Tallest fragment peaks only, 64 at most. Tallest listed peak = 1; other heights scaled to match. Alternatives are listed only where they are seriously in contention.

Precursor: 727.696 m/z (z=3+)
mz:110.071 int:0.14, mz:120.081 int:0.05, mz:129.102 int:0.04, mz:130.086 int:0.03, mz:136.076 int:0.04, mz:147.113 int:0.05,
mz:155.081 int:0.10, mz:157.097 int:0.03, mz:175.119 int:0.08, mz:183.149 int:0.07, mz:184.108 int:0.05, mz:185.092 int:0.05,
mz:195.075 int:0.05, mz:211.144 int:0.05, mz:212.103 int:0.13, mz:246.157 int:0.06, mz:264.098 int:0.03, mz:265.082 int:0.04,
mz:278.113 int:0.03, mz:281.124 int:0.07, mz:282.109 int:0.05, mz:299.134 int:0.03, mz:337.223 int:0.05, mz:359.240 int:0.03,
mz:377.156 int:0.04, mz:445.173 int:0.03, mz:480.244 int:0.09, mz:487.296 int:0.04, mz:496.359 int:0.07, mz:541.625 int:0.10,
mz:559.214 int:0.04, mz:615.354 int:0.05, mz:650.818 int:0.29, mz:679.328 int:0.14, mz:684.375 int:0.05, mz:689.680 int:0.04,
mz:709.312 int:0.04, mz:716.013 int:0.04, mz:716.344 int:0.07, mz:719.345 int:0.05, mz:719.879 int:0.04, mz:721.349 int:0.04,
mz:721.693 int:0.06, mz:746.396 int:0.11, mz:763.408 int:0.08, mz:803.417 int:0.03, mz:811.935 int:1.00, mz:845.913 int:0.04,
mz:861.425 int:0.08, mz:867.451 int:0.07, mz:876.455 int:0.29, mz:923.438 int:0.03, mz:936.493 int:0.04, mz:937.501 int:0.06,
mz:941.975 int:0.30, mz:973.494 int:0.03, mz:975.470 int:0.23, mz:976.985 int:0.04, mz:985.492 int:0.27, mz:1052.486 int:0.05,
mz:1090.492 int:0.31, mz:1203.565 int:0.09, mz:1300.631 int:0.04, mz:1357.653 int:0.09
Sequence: NPSMEPSASTPFRVTGFLSR [fairly confident, 90%]
PTMs: none
Chemical formula: C95H149N27O30S
Theoretical neutral mass: 2180.0684 Da
Share of listed intensity explained: 49%
Bonds covered: 8 of 19
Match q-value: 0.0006
Protein: Disabled homolog 2-interacting protein (Dab2ip, Q3UHC7)
Position in protein: 62-81
Protein's organism: Mus musculus
Measured neutral mass: 2180.066 Da
Residues whose order the peaks leave open: S7-A8, S9-S19
Explained peaks:
175.119	y1+ +R
684.375	y12++
763.408	y14++ +SA
811.935	y15++ +P
876.455	y16++ +E
941.975	y17++ +M
985.492	y18++ +S
689.680	y19+++ +P
212.103	b2+ +NP
299.134	b3+ +S
559.214	b5+ +ME
803.417	y15-NH3++
867.451	y16-H2O++
976.985	y18-NH3++
195.075	b2-NH3+
281.124	b3-H2O+
282.109	b3-NH3+
184.108	a2+
721.693	parent-H2O+++
157.097	int PS-CO
185.092	int PS
445.173	int PSME
120.081	Imm-F

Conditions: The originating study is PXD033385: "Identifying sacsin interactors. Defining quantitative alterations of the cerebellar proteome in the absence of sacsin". Species listed for the study: Homo sapiens and Mus musculus. The sample: strain: C57BL/6; material: cerebellum; genotype: wild type; extract: whole tissue lysate (8 M urea); method: Orbitrap Exploris 480. Proteins were subjected to digestion with trypsin. Fragmented by HCD.